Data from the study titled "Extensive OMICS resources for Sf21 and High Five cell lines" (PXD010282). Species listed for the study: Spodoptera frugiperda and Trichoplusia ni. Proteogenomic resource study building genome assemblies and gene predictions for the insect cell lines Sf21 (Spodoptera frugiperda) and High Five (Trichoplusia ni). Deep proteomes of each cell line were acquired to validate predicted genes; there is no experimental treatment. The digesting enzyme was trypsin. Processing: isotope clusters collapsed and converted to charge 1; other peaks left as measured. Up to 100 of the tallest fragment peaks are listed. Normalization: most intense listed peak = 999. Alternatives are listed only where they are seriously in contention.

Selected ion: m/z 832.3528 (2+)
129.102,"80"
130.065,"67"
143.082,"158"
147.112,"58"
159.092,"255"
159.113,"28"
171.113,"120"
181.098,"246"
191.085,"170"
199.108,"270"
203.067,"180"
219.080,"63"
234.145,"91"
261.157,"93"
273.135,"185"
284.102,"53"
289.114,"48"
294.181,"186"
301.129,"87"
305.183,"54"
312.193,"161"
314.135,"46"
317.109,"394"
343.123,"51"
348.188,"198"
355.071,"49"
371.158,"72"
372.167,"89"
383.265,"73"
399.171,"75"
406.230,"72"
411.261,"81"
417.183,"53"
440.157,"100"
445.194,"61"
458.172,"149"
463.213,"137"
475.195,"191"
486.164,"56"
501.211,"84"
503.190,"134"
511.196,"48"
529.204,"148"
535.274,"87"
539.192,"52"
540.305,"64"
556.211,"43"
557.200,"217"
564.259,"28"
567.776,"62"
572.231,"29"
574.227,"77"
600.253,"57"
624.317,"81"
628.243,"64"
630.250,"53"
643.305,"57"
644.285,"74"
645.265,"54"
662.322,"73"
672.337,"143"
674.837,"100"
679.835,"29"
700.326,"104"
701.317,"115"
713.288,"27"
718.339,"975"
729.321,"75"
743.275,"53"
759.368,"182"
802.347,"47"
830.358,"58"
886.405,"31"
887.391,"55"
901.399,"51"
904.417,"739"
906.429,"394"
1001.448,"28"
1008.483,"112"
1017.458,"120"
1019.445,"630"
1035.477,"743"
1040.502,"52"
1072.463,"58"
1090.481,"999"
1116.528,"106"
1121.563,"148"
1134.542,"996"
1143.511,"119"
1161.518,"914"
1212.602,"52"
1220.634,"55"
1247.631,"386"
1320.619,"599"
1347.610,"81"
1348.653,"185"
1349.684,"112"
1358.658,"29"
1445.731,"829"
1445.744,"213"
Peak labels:
y1-H2O	129.10
AA internal	143.08
y1	147.11
immonium W	159.09
PT-CO internal	171.11
PT-H2O internal	181.10
PT internal	199.11
b2	203.07
y2	261.16
NW-CO internal	273.14
a3	289.11
NW internal	301.13
PTD internal	314.14
b3	317.11
y3	348.19
GPTD internal	371.16
NWA internal	372.17
y4	463.21
a4	475.20
b4-NH3	486.16
b4	503.19
b5-H2O	556.21
b5-NH3	557.20
y5	564.26
b5	574.23
b6-NH3	628.24
y6-H2O	643.31
y6-NH3	644.29
b6	645.27
y7-H2O	700.33
y7-NH3	701.32
y7	718.34
y8-H2O	886.41
y8-NH3	887.39
y8	904.42
y9	1019.45
y10-H2O	1072.46
y10	1090.48
y11-H2O	1143.51
y11	1161.52
y12	1347.61
Plausible peptides:
#1 SDNWAADWGPTDSNK | 0.99
Modifications: none; Elemental formula: C71H98N20O27; Mass error: +0.0 ppm; Explained intensity: 50%; Protein: Epidermal growth factor receptor substrate 15-like 1 (LOC113501223, A0A7E5WBN4); Species: Trichoplusia ni